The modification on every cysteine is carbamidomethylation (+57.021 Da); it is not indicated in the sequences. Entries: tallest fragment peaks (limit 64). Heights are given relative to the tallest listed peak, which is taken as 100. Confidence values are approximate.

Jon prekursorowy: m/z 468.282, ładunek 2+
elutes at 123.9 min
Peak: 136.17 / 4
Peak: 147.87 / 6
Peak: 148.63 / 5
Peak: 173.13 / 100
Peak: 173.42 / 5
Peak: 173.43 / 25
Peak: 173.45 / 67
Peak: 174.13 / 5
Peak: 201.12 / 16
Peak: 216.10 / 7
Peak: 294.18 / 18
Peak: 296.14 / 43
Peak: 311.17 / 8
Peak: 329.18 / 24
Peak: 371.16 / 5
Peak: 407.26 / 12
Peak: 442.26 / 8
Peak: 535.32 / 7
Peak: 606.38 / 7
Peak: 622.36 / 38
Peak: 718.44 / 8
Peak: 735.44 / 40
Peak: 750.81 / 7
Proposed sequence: SLLSQLFK (prob. 99%)
Monoisotopic mass: 934.5488 Da
Intensity explained: 60%
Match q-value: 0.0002
Species: Mus musculus
Observed mass: 934.549 Da
Order not fixed by the main ion series: S1-L2, F7-K8
Interpreted peaks: 294.18 (y2 +FK), 407.26 (y3 +L), 535.32 (y4 +Q), 622.36 (y5 +S), 735.44 (y6 +L), 201.12 (b2 +SL), 173.13 (a2), 216.10 (internal-SQ), 311.17 (internal-LSQ-H2O), 329.18 (internal-LSQ), 442.26 (internal-LLSQ)

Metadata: The sample comes from Mus musculus. Immunoprecipitation of SLX/SLXL1 from mouse testis lysate followed by mass spectrometry. Testes from wild type, Slx knockout, Slxl1 knockout and double knockout males were compared to identify interacting proteins. Sample conditions: material: testis lysate; treatment: SLX/SLXL1 antibody immunoprecipitation. The protein sample was treated with trypsin for digestion. Acquired with HCD fragmentation.